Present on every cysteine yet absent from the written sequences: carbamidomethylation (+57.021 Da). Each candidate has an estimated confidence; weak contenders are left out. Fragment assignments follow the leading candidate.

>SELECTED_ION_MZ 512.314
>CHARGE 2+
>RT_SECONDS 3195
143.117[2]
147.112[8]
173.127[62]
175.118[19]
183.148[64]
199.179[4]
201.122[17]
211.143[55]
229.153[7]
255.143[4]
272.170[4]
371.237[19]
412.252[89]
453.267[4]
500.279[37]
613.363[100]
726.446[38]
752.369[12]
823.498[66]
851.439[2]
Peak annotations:
613.363	y5
412.252	y7^2
823.498	y7
183.148	internal IP-28
173.127	a2
211.143	internal IP
726.446	y6
500.279	y4
175.118	y1
371.237	y3
201.122	b2
255.143	y2-17
453.267	internal PLIE
272.170	y2
Call: SIPLIEVPR
Estimated confidence: high, 99%
Monoisotopic mass: 1022.6124 Da
Measured neutral mass: 1022.613 Da
Order taken from the database: S1-I2

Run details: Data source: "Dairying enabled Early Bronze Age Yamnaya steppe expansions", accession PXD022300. Experimental condition: organism: Homo sapiens; material: dental calculus (ancient). Protease: trypsin. The data come from Q Exactive HF.